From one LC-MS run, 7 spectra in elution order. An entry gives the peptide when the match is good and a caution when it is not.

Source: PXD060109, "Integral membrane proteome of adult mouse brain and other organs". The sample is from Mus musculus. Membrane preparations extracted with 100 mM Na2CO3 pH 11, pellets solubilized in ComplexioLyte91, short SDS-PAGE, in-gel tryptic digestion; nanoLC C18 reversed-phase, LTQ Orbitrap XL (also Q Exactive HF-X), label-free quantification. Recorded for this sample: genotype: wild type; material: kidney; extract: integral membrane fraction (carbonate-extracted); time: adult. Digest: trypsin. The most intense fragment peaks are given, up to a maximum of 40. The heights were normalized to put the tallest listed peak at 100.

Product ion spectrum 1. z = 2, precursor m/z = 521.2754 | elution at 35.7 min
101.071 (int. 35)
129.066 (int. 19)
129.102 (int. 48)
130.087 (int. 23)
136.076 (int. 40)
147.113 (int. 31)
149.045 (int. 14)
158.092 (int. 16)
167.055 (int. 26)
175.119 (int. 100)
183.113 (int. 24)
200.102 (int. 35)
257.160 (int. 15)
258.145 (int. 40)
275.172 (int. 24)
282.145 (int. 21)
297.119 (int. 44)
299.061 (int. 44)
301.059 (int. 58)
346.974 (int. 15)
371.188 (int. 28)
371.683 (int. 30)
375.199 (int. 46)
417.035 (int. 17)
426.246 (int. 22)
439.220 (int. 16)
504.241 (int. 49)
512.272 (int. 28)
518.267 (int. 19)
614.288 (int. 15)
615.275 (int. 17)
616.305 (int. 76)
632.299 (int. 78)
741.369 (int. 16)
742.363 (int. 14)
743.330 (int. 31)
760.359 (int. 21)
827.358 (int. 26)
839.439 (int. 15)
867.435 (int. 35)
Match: no reliable match

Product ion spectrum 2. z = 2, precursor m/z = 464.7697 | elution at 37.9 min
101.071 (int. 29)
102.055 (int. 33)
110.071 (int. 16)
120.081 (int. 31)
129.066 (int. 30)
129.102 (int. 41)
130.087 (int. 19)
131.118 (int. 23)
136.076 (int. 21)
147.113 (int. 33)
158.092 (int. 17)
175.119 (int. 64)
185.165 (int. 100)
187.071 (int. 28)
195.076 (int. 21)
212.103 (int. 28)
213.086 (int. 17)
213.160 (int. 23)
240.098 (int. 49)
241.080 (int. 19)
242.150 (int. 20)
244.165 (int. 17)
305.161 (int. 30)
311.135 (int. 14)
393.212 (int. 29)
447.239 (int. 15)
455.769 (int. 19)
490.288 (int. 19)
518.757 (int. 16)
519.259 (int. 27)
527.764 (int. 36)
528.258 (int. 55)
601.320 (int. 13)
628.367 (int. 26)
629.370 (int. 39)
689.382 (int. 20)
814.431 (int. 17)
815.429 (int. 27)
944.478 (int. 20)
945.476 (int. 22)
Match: no confident match

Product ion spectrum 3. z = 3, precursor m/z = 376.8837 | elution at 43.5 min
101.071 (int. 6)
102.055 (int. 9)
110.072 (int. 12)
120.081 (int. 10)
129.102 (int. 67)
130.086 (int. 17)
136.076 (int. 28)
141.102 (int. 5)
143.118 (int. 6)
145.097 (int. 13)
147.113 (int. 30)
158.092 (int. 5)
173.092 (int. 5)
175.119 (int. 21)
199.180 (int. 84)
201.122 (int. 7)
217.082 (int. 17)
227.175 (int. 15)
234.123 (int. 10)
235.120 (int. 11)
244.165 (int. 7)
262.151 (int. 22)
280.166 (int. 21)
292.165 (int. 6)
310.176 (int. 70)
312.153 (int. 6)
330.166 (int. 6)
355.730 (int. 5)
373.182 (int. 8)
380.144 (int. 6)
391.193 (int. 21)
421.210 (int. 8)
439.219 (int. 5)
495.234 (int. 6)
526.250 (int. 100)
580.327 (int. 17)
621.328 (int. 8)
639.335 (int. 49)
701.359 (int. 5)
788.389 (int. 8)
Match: IKVSNT(-18.01)LESR (prob. 0.35)
Fragment matches:
101.071 (int. 6) <unassigned>
102.055 (int. 9) <E immonium>
110.072 (int. 12) <unassigned>
120.081 (int. 10) <unassigned>
129.102 (int. 67) <unassigned>
130.086 (int. 17) <unassigned>
136.076 (int. 28) <unassigned>
141.102 (int. 5) <unassigned>
143.118 (int. 6) <unassigned>
145.097 (int. 13) <unassigned>
147.113 (int. 30) <unassigned>
158.092 (int. 5) <y1-NH3>
173.092 (int. 5) <unassigned>
175.119 (int. 21) <y1>
199.180 (int. 84) <unassigned>
201.122 (int. 7) <unassigned>
217.082 (int. 17) <unassigned>
227.175 (int. 15) <unassigned>
234.123 (int. 10) <unassigned>
235.120 (int. 11) <unassigned>
244.165 (int. 7) <unassigned>
262.151 (int. 22) <y2>
280.166 (int. 21) <unassigned>
292.165 (int. 6) <unassigned>
310.176 (int. 70) <unassigned>
312.153 (int. 6) <unassigned>
330.166 (int. 6) <unassigned>
355.730 (int. 5) <unassigned>
373.182 (int. 8) <y3-H2O>
380.144 (int. 6) <unassigned>
391.193 (int. 21) <y3>
421.210 (int. 8) <unassigned>
439.219 (int. 5) <unassigned>
495.234 (int. 6) <unassigned>
526.250 (int. 100) <unassigned>
580.327 (int. 17) <unassigned>
621.328 (int. 8) <unassigned>
639.335 (int. 49) <unassigned>
701.359 (int. 5) <y6>
788.389 (int. 8) <y7>

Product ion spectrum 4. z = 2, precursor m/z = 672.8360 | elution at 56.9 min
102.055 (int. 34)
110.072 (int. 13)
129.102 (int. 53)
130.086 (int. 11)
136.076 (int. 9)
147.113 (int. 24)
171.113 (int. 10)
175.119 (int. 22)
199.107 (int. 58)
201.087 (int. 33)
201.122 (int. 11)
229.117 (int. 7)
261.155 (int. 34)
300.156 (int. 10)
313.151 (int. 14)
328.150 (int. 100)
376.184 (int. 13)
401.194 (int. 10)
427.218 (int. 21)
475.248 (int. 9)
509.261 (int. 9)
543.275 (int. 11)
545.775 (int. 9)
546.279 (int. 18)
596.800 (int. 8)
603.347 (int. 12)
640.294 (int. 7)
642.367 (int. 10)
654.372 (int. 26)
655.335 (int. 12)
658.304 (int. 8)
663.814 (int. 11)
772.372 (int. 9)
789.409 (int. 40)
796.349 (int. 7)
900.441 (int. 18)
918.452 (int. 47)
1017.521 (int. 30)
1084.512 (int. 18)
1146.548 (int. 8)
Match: (+27.99)-VAEVEGEKVDNK (prob. 0.85)
Chemical formula: C56H93N15O23 | Calculated monoisotopic mass: 1343.6569 Da | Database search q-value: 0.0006
Fragment matches:
102.055 (int. 34) <E immonium>
110.072 (int. 13) <unassigned>
129.102 (int. 53) <y1-H2O>
130.086 (int. 11) <y1-NH3>
136.076 (int. 9) <unassigned>
147.113 (int. 24) <y1>
171.113 (int. 10) <a2>
175.119 (int. 22) <unassigned>
199.107 (int. 58) <b2>
201.087 (int. 33) <internal-AE>
201.122 (int. 11) <internal-EV-CO>
229.117 (int. 7) <internal-EV>
261.155 (int. 34) <y2>
300.156 (int. 10) <a3>
313.151 (int. 14) <unassigned>
328.150 (int. 100) <b3>
376.184 (int. 13) <y3>
401.194 (int. 10) <unassigned>
427.218 (int. 21) <b4>
475.248 (int. 9) <y4>
509.261 (int. 9) <y9^2>
543.275 (int. 11) <unassigned>
545.775 (int. 9) <unassigned>
546.279 (int. 18) <unassigned>
596.800 (int. 8) <unassigned>
603.347 (int. 12) <y5>
640.294 (int. 7) <unassigned>
642.367 (int. 10) <unassigned>
654.372 (int. 26) <unassigned>
655.335 (int. 12) <unassigned>
658.304 (int. 8) <unassigned>
663.814 (int. 11) <unassigned>
772.372 (int. 9) <unassigned>
789.409 (int. 40) <y7>
796.349 (int. 7) <unassigned>
900.441 (int. 18) <y8-H2O>
918.452 (int. 47) <y8>
1017.521 (int. 30) <y9>
1084.512 (int. 18) <b10>
1146.548 (int. 8) <unassigned>

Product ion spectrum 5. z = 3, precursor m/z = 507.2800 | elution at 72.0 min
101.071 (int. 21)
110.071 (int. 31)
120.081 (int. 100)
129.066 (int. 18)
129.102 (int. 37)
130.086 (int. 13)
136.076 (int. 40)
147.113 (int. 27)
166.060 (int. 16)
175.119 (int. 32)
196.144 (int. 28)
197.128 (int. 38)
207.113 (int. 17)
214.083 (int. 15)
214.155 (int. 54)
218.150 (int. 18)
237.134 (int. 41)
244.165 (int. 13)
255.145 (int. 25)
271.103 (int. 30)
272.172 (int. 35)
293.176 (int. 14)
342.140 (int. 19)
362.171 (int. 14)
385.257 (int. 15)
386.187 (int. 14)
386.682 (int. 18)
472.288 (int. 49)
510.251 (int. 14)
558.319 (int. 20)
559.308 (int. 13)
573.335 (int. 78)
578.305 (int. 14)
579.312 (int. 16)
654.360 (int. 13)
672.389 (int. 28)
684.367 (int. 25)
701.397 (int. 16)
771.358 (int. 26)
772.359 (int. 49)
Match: KPMLYSVQTSLPR (prob. 0.75)
Fragment matches:
101.071 (int. 21) <Q immonium>
110.071 (int. 31) <unassigned>
120.081 (int. 100) <unassigned>
129.066 (int. 18) <unassigned>
129.102 (int. 37) <unassigned>
130.086 (int. 13) <unassigned>
136.076 (int. 40) <Y immonium>
147.113 (int. 27) <unassigned>
166.060 (int. 16) <unassigned>
175.119 (int. 32) <y1>
196.144 (int. 28) <unassigned>
197.128 (int. 38) <unassigned>
207.113 (int. 17) <unassigned>
214.083 (int. 15) <unassigned>
214.155 (int. 54) <unassigned>
218.150 (int. 18) <unassigned>
237.134 (int. 41) <unassigned>
244.165 (int. 13) <unassigned>
255.145 (int. 25) <y2-NH3>
271.103 (int. 30) <unassigned>
272.172 (int. 35) <y2>
293.176 (int. 14) <unassigned>
342.140 (int. 19) <unassigned>
362.171 (int. 14) <unassigned>
385.257 (int. 15) <y3>
386.187 (int. 14) <unassigned>
386.682 (int. 18) <unassigned>
472.288 (int. 49) <y4>
510.251 (int. 14) <unassigned>
558.319 (int. 20) <unassigned>
559.308 (int. 13) <unassigned>
573.335 (int. 78) <y5>
578.305 (int. 14) <unassigned>
579.312 (int. 16) <unassigned>
654.360 (int. 13) <unassigned>
672.389 (int. 28) <unassigned>
684.367 (int. 25) <y6-NH3>
701.397 (int. 16) <y6>
771.358 (int. 26) <unassigned>
772.359 (int. 49) <unassigned>

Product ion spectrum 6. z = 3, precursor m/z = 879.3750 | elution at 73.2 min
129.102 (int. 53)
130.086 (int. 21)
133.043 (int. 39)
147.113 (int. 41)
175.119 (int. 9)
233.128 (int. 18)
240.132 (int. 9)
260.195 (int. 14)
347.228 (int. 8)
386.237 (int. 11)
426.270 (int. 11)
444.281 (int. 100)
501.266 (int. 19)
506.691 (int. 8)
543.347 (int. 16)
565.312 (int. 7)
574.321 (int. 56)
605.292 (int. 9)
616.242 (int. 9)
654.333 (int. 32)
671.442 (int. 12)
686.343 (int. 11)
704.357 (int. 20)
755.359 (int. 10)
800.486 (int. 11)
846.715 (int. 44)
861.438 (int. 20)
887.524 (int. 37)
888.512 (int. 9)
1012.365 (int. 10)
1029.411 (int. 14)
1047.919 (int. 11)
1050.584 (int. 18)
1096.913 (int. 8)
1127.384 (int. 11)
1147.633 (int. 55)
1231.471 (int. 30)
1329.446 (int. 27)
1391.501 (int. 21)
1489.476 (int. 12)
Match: KGSLDS(+79.97)DNDDSDC(+57.02)PYSEKVPSIK (prob. 0.95)
Chemical formula: C105H167N28O47PS | Calculated monoisotopic mass: 2635.0997 Da | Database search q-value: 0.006
Fragment matches:
129.102 (int. 53) <y1-H2O>
130.086 (int. 21) <y1-NH3>
133.043 (int. 39) <C(cam) immonium>
147.113 (int. 41) <y1>
175.119 (int. 9) <unassigned>
233.128 (int. 18) <unassigned>
240.132 (int. 9) <unassigned>
260.195 (int. 14) <y2>
347.228 (int. 8) <y3>
386.237 (int. 11) <b4>
426.270 (int. 11) <y4-H2O>
444.281 (int. 100) <y4>
501.266 (int. 19) <b5>
506.691 (int. 8) <b9^2>
543.347 (int. 16) <y5>
565.312 (int. 7) <y10-H2O^2>
574.321 (int. 56) <y10^2>
605.292 (int. 9) <internal-PYSEK>
616.242 (int. 9) <b12-H3PO4^2>
654.333 (int. 32) <y11^2>
671.442 (int. 12) <y6>
686.343 (int. 11) <unassigned>
704.357 (int. 20) <internal-PYSEKV>
755.359 (int. 10) <y13^2>
800.486 (int. 11) <y7>
846.715 (int. 44) <precursor-H3PO4^3>
861.438 (int. 20) <unassigned>
887.524 (int. 37) <y8>
888.512 (int. 9) <unassigned>
1012.365 (int. 10) <b9>
1029.411 (int. 14) <b10-H3PO4>
1047.919 (int. 11) <b19-H3PO4^2>
1050.584 (int. 18) <y9>
1096.913 (int. 8) <b19^2>
1127.384 (int. 11) <b10>
1147.633 (int. 55) <y10>
1231.471 (int. 30) <b12-H3PO4>
1329.446 (int. 27) <b12>
1391.501 (int. 21) <b13-H3PO4>
1489.476 (int. 12) <b13>

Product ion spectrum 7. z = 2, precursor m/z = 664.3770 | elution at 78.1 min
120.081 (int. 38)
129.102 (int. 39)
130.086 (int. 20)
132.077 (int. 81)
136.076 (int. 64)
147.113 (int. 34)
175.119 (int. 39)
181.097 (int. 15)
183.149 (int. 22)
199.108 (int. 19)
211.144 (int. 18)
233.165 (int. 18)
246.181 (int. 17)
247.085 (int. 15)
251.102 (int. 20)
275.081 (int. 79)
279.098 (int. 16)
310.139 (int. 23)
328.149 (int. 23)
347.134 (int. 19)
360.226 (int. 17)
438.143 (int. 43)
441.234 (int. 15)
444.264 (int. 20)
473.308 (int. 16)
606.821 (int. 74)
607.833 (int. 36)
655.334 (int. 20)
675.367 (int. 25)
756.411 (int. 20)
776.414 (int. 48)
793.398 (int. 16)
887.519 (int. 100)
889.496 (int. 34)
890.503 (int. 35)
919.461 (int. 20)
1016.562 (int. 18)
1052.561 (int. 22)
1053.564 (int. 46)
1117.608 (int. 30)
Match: LPTQ(+0.98)PSGISTVVK (prob. 0.99)
Chemical formula: C59H102N14O20 | Calculated monoisotopic mass: 1326.7395 Da | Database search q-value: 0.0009
Fragment matches:
120.081 (int. 38) <unassigned>
129.102 (int. 39) <y1-H2O>
130.086 (int. 20) <y1-NH3>
132.077 (int. 81) <unassigned>
136.076 (int. 64) <unassigned>
147.113 (int. 34) <y1>
175.119 (int. 39) <unassigned>
181.097 (int. 15) <unassigned>
183.149 (int. 22) <a2>
199.108 (int. 19) <unassigned>
211.144 (int. 18) <b2>
233.165 (int. 18) <unassigned>
246.181 (int. 17) <y2>
247.085 (int. 15) <unassigned>
251.102 (int. 20) <unassigned>
275.081 (int. 79) <unassigned>
279.098 (int. 16) <unassigned>
310.139 (int. 23) <internal-PTQ(+0.98)-H2O>
328.149 (int. 23) <internal-PTQ(+0.98)>
347.134 (int. 19) <unassigned>
360.226 (int. 17) <unassigned>
438.143 (int. 43) <unassigned>
441.234 (int. 15) <b4>
444.264 (int. 20) <y9^2>
473.308 (int. 16) <unassigned>
606.821 (int. 74) <unassigned>
607.833 (int. 36) <y12^2>
655.334 (int. 20) <unassigned>
675.367 (int. 25) <unassigned>
756.411 (int. 20) <unassigned>
776.414 (int. 48) <unassigned>
793.398 (int. 16) <unassigned>
887.519 (int. 100) <y9>
889.496 (int. 34) <unassigned>
890.503 (int. 35) <unassigned>
919.461 (int. 20) <unassigned>
1016.562 (int. 18) <y10>
1052.561 (int. 22) <unassigned>
1053.564 (int. 46) <unassigned>
1117.608 (int. 30) <y11>